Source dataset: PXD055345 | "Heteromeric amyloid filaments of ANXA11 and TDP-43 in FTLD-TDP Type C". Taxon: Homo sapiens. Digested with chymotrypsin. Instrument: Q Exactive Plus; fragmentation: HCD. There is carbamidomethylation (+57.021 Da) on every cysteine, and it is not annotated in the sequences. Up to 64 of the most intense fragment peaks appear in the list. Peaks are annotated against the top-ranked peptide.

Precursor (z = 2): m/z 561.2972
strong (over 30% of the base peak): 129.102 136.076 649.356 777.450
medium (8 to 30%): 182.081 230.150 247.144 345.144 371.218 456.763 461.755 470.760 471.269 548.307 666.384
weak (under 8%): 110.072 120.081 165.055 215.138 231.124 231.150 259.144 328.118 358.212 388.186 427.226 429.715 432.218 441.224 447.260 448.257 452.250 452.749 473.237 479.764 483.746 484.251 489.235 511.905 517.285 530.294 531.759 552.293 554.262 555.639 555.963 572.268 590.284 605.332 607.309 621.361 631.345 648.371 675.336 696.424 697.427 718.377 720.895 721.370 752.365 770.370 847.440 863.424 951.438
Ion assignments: none made
Best hit: unidentified
Observed mass: 1120.580 Da